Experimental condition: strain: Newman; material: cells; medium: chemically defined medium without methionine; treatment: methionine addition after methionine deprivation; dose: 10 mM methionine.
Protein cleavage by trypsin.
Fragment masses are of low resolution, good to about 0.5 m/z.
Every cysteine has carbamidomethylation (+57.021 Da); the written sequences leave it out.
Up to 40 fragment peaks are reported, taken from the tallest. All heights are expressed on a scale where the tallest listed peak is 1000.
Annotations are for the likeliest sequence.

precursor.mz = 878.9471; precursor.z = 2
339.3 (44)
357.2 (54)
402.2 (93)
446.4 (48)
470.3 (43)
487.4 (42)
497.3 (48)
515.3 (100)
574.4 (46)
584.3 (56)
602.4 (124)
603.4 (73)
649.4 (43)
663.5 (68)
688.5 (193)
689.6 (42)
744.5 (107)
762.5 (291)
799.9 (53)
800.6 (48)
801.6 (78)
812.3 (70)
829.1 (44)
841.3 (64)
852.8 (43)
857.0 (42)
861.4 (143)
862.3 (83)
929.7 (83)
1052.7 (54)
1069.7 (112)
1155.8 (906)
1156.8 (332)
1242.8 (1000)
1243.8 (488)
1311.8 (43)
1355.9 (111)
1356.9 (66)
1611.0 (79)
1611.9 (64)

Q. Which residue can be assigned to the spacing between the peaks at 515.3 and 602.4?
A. The residue mass of serine (S) is 87.0, which matches the gap of 87.1.

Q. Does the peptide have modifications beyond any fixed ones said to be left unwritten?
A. None.

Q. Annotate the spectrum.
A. 446.4 (y3), 688.5 (y5), 801.6 (y6), 929.7 (y7), 1155.8 (y9), 1242.8 (y10), 1355.9 (y11), 799.9 (y13^2+), 402.2 (b4), 515.3 (b5), 602.4 (b6), 1069.7 (b10), 1311.8 (b12), 1611.0 (b14), 497.3 (b5-H2O), 584.3 (b6-H2O), 1052.7 (b10-NH3), 487.4 (a5), 689.6 (y5 13C), 1156.8 (y9 13C), 1243.8 (y10 13C), 1356.9 (y11 13C), 1611.9 (b14 13C)

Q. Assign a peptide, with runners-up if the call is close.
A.
- SANEISPEQINQWIK (near certain)

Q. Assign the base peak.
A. m/z 1242.8: y10, the last 10 residues (SPEQINQWIK), charge 1+.

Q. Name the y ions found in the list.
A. y3, y5, y6, y7, y9, y10, y11 and y13.